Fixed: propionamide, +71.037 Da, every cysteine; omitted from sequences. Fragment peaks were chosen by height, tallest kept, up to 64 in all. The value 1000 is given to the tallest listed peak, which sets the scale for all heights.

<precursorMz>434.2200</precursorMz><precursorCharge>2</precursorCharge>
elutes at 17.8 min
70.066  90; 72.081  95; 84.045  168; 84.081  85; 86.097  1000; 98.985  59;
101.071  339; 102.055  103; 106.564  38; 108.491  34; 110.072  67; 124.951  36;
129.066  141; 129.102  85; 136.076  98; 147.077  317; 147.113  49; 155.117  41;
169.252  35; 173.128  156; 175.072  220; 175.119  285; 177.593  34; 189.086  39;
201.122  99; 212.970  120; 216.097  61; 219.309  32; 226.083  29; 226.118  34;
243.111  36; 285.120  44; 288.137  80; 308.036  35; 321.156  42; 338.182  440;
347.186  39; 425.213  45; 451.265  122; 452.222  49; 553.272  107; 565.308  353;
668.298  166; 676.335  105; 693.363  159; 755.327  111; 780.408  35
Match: SSQNLYR - 0.99
Theoretical neutral mass: 866.4246 Da | Mass error: +0.9 ppm | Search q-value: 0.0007 | Protein match: Rab-like protein 3 (RABL3, Q32LJ6) | Location: 102-108 | Precursor neutral mass: 866.425 Da | Residues whose order the peaks leave open: none
Peak annotations: {"84.045": "imm(Q-NH3)", "86.097": "imm(L/I)", "101.071": "imm(Q)", "136.076": "imm(Y)", "147.077": "a2", "175.072": "b2", "175.119": "y1", "216.097": "internal-SQ", "285.120": "b3-H2O", "321.156": "y2-NH3", "338.182": "y2", "347.186": "y5++", "425.213": "precursor-H2O++", "451.265": "y3", "565.308": "y4", "676.335": "y5-NH3", "693.363": "y5", "780.408": "y6"}
Probably co-isolated: LSDTYNR [z=2] - b2 201.122, y3 452.222, y4 553.272, y5 668.298, y6 755.327

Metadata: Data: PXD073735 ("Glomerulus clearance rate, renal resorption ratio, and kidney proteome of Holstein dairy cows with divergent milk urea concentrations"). Sampled organism(s): Bos taurus. Experimental condition: strain: German Holstein; material: kidney cortex and medulla; medium: total mixed ration, 15% crude protein. Digestion was done with trypsin. What were the spectra measured on? Q Exactive HF.